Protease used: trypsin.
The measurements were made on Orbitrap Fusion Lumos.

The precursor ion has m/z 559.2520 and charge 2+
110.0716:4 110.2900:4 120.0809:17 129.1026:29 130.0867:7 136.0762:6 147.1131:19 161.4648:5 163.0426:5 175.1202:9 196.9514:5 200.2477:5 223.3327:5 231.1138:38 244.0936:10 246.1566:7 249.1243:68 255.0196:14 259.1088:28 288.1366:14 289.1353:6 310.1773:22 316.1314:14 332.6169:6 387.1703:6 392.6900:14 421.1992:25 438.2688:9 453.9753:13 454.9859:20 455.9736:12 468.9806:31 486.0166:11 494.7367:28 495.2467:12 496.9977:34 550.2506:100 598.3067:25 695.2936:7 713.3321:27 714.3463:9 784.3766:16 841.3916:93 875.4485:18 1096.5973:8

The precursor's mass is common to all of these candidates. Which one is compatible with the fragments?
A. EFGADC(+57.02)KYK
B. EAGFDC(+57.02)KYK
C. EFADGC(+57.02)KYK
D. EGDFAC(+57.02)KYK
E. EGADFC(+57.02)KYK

Result: A, EFGADC(+57.02)KYK. Count of matched b and y ions: 10 for A, 6 for B, 7 for C, 5 for D and 5 for E.

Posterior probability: 0.99
Fragment assignments: y1 at 147.11 | y2 at 310.18 | y3 at 438.27 | y4 at 598.31 | y5 at 713.33 | y6 at 784.38 | y6(2+) at 392.69 | y7 at 841.39 | y7(2+) at 421.20 | y8(2+) at 494.74 | y1-H2O at 129.10 | y1-NH3 at 130.09 | b2-H2O at 259.11 | b3-H2O at 316.13 | b4-H2O at 387.17 | a2 at 249.12 | parent-H2O(2+) at 550.25 | GAD internal at 244.09 | C(+57.02)K internal at 289.14 | F immonium at 120.08 | Y immonium at 136.08